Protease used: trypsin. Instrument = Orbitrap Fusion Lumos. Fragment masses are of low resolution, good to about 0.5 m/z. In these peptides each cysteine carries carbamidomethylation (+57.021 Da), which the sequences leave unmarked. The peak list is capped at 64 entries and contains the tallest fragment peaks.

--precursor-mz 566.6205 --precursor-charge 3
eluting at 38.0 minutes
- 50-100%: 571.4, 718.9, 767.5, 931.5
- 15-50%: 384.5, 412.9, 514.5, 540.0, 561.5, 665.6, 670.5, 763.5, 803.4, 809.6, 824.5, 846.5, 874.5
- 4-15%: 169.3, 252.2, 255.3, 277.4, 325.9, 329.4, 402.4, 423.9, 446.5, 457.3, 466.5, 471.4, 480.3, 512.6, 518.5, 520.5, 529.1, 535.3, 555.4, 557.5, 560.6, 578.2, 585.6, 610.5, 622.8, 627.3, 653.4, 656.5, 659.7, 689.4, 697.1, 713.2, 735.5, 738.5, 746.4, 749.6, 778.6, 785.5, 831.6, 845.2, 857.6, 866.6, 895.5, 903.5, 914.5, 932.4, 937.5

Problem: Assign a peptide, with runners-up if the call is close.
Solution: AERFGQGGAGPVGGQGPR (near certain)

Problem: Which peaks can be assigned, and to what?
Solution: 384.5: y8++; 402.4: b8++; 412.9: y9++; 457.3: y4; 466.5: b10++; 514.5: y5; 555.4: b12-H2O++; 571.4: y6; 653.4: y7-NH3; 670.5: y7; 689.4: b6; 746.4: b7; 749.6: y16++ or y8-H2O; 767.5: y8; 785.5: b8-H2O; 803.4: b8; 824.5: y9; 874.5: b9; 895.5: y10; 914.5: b10-NH3; 931.5: b10; 932.4: b10 iso1

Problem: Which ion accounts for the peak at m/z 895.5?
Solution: The peak at m/z 895.5 comes from y10, that is, the last 10 residues (AGPVGGQGPR), charge 1+.

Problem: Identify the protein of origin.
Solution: Splicing factor, proline- and glutamine-rich isoform X1 (SFPQ, A0A6J0UV14), residues 678 to 695.